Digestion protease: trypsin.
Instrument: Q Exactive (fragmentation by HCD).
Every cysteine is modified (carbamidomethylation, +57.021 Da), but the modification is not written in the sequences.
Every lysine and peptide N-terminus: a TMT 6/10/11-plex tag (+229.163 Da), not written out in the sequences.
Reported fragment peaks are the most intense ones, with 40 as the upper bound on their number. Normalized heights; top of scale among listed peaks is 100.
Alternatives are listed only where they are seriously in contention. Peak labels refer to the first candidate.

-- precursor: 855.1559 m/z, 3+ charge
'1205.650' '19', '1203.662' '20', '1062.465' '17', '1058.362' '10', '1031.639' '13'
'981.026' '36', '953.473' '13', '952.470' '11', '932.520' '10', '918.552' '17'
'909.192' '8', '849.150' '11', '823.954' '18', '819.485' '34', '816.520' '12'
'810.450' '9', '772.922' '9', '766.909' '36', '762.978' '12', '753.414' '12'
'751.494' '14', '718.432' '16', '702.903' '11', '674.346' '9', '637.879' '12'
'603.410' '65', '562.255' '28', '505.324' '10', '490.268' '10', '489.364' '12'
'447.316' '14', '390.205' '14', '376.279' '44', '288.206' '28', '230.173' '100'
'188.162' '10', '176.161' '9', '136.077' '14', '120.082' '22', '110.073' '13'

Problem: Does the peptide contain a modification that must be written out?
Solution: Yes. Modification list: deamidation on N13.

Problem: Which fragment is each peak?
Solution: y1 +K at 376.279; y2 +L at 489.364; y3 +N at 603.410; y4 +N[Deamidated] at 718.432; y5 +T at 819.485; y6 +V at 918.552; y7 +I at 1031.639; y9(2+) +LK at 751.494; b1 +C at 390.205; b3 +GD at 562.255; b7 at 1062.465; b9(2+) +LK at 766.909; b13(2+) at 981.026; precursor-H2O(3+) at 849.150; tag ion at 230.173

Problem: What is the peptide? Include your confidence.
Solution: CGDLEEELKIVTN[Deamidated]NLK
P(correct): 0.99

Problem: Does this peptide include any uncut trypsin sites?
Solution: The missed-cleavage count is 1, with no cut after K9.

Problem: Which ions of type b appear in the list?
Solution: b1, b3, b7, b9 and b13.